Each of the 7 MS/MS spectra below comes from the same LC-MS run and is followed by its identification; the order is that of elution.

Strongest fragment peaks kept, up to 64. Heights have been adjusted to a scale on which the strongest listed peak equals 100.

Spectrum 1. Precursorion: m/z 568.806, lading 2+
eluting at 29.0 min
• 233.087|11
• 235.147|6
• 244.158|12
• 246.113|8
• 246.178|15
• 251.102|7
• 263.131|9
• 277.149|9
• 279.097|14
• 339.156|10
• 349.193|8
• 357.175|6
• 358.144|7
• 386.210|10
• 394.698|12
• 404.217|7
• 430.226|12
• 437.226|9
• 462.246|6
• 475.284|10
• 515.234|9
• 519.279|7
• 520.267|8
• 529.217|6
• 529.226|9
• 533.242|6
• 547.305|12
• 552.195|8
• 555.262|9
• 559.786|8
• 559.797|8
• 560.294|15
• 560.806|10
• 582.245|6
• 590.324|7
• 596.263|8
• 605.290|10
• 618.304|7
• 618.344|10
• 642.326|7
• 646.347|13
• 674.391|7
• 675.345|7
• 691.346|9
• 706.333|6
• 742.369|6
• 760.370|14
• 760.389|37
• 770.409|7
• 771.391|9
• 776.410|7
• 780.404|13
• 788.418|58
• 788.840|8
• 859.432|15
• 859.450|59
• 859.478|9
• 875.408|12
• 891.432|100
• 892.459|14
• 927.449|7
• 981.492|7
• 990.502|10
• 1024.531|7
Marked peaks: 246.178 y2; 519.279 y5; 618.344 b5; 675.345 b6; 776.410 b7; 891.432 b8; 990.502 b9; 559.797 p-H2O²⁺; 560.294 p-NH3²⁺
Best hit: RNSLFGTDVK
Confidence in the match: fairly confident
Competing matches: -
Calculated mass: 1135.5986 Da; Matched intensity: 22%; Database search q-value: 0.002; Taxon: Candidatus Lokiarchaeum

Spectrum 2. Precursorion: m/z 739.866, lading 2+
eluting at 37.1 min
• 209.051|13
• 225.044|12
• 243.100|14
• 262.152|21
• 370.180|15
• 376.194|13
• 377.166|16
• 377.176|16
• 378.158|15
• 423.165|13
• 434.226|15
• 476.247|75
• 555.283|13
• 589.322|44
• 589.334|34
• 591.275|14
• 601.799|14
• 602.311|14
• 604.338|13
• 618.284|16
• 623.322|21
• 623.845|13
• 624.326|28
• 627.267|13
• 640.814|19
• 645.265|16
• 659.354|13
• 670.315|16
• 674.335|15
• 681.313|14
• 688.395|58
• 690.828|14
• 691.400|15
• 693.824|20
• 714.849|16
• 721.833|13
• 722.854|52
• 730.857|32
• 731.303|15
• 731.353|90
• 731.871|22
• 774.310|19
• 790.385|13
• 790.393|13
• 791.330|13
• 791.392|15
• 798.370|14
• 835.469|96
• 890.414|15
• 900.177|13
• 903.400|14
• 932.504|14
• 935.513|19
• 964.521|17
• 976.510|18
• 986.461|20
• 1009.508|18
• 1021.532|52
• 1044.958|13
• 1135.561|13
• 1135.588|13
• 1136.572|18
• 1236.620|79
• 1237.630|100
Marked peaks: 262.152 y2; 377.176 y3; 476.247 y4; 589.334 y5; 688.395 y6; 835.469 y7; 964.521 y8; 1021.532 y9; 1135.561 y10; 1236.620 y11; 791.330 b7; 890.414 b8; 674.335 y12-NH3²⁺; 774.310 b7-NH3; 986.461 b9-NH3; 730.857 p-H2O²⁺; 731.353 p-NH3²⁺; 1237.630 y11 13C
Best hit: NQTNGEFVIVDSR
Confidence in the match: confident
Competing matches: -
Calculated mass: 1477.7161 Da; Matched intensity: 50%; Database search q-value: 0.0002; Taxon: Candidatus Lokiarchaeum

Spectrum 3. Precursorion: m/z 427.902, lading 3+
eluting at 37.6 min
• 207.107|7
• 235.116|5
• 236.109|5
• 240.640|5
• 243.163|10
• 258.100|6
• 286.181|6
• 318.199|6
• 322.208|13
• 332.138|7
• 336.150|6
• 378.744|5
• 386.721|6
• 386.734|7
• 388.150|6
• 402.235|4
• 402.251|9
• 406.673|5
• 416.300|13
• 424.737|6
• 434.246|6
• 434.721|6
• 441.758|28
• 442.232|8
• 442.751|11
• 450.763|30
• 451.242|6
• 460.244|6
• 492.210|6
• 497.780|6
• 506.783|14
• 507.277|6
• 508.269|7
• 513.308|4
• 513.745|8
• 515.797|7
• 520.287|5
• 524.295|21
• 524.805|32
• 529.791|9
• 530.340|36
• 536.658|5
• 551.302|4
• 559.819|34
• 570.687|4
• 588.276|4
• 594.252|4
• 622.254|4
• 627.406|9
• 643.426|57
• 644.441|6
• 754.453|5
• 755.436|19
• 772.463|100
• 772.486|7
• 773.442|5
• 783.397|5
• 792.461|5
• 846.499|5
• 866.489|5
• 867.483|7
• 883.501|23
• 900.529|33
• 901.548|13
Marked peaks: 416.300 y3; 530.340 y4; 643.426 y5; 772.463 y6; 386.734 y6²⁺; 900.529 y7; 450.763 y7²⁺; 524.295 y8²⁺; 559.819 y9²⁺; 513.308 y4-NH3; 754.453 y6-H2O; 755.436 y6-NH3; 883.501 y7-NH3; 441.758 y7-H2O²⁺; 515.797 y8-NH3²⁺; 551.302 y9-NH3²⁺; 622.254 b5-NH3
Best hit: YAFQELNLRK
Confidence in the match: confident
Competing matches: -
Calculated mass: 1280.6877 Da; Matched intensity: 56%; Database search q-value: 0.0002

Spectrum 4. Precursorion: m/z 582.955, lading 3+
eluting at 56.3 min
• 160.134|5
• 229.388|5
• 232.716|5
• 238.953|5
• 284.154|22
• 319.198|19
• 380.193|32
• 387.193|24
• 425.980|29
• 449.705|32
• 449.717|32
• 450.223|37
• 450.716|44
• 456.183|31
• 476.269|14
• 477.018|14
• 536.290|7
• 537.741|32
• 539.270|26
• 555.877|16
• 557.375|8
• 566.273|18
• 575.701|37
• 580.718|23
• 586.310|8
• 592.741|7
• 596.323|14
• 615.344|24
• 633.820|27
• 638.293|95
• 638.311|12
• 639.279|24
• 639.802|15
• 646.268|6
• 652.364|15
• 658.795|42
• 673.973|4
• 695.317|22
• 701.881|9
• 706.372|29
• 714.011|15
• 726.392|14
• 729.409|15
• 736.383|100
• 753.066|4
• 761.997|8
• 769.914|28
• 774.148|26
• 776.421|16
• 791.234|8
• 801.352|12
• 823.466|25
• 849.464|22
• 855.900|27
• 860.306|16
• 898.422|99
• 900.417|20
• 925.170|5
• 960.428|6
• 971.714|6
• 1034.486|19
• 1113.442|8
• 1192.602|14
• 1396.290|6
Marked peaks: 638.293 y5; 801.352 y6; 898.422 y7; 449.705 y7²⁺; 380.193 b3; 566.273 b4; 736.383 b6; 849.464 b7
Best hit: ELHWIGIPYPC(+57.02)FSK
Confidence in the match: fairly confident
Competing matches: -
Calculated mass: 1745.8599 Da; Matched intensity: 29%; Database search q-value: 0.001; Taxon: Candidatus Lokiarchaeum

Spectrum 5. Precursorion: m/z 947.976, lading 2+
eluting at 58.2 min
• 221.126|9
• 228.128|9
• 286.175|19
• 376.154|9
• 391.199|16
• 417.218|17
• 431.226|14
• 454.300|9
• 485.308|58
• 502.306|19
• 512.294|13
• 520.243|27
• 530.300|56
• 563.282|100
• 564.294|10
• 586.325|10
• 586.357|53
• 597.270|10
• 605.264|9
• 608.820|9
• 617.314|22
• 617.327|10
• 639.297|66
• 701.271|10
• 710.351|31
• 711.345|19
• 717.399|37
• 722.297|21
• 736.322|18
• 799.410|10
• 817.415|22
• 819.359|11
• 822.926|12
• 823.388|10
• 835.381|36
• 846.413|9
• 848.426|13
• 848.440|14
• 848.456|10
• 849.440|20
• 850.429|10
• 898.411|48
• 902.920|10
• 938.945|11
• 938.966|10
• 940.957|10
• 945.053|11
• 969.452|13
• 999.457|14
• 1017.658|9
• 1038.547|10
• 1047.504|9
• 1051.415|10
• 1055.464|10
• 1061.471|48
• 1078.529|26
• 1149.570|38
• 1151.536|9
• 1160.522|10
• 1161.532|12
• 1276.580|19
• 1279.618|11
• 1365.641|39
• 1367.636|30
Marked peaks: 485.308 y4; 586.357 y5; 717.399 y6; 848.440 y7; 1078.529 y9; 1149.570 y10; 1365.641 y12; 286.175 b3; 417.218 b4; 530.300 b5; 617.327 b6; 817.415 b8; 1047.504 b10; 512.294 b5-H2O; 799.410 b8-H2O; 1160.522 b11-H2O; 502.306 a5; 938.966 p-H2O²⁺; 1161.532 b11-H2O 13C
Best hit: IATMISEAETMMTPLQK
Confidence in the match: confident
Competing matches: -
Calculated mass: 1893.9250 Da; Matched intensity: 36%; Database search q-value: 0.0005; Taxon: Candidatus Lokiarchaeum

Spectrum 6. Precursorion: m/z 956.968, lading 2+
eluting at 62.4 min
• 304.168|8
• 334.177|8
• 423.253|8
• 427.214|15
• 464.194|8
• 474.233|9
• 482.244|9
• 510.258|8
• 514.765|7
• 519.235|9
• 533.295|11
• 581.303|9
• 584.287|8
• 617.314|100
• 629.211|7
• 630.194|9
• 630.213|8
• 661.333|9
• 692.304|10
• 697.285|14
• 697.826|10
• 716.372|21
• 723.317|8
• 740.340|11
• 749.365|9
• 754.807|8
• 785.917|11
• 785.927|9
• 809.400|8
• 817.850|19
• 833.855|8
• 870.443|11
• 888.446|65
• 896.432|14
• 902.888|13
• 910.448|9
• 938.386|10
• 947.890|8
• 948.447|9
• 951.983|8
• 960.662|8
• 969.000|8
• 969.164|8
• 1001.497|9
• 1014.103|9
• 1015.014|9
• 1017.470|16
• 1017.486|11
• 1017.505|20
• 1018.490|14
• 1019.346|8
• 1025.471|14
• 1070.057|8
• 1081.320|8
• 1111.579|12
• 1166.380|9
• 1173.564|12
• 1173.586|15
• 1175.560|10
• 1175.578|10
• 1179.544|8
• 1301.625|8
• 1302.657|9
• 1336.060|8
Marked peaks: 888.446 y8; 1017.486 y9; 1173.586 y11; 1301.625 y12; 334.177 b3; 740.340 b6; 896.432 b8; 1025.471 b9; 1179.544 b11; 870.443 y8-H2O; 723.317 b6-NH3; 948.447 p-NH3²⁺; 464.194 int(FMQG); 1018.490 y9 13C
Best hit: GYLFMQGVEPGMDDLLK
Confidence in the match: fairly confident
Competing matches: -
Calculated mass: 1911.9111 Da; Matched intensity: 26%; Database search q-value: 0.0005; Taxon: Candidatus Lokiarchaeum

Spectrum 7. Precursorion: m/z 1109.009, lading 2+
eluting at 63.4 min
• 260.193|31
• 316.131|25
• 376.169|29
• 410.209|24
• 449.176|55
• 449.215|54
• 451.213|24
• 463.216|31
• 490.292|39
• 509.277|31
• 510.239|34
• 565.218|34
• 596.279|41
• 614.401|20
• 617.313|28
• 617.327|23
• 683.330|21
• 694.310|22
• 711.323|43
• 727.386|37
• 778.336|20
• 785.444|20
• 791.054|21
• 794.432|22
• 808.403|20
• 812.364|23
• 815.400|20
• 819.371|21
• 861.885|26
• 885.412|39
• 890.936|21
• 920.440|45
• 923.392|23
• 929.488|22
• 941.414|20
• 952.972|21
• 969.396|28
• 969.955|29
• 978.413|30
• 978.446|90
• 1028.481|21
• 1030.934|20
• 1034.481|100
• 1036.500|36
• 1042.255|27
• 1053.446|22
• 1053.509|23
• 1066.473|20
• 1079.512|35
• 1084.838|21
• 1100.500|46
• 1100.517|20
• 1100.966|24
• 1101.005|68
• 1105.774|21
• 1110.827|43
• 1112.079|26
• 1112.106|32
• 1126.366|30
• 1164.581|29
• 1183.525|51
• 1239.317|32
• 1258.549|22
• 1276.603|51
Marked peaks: 260.193 y2; 490.292 y4; 920.440 y7; 1034.481 y8; 1276.603 y10; 449.215 b3; 596.279 b4; 711.323 b5; 812.364 b6; 941.414 b7; 1183.525 b9; 694.310 y11-H2O²⁺; 923.392 b7-H2O; 1100.500 p-NH3²⁺; 1101.005 p-NH3²⁺ 13C
Best hit: YVWFDTEEINEDWTELK
Confidence in the match: confident
Competing matches: -
Calculated mass: 2215.9950 Da; Matched intensity: 32%; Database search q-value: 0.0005; Taxon: Candidatus Lokiarchaeum

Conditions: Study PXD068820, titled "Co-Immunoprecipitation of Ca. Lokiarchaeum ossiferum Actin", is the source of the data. The sample analysed here came from Candidatus Lokiarchaeum ossiferum. Mild formaldehyde crosslinking, detergent lysis, anti-Lokiactin or IgG magnetic-bead IP; on-bead LysC/trypsin digestion, C18 StageTips; nanoLC (Aurora C18, 60 min gradient) on timsTOF HT in DDA-PASEF mode; FragPipe label-free quantification. Sample details: material: formaldehyde-crosslinked cell lysate; treatment: IgG beads (control); extract: immunoprecipitation, on-bead digest. Peptides were generated by digestion with trypsin. What were the spectra measured on? timsTOF HT.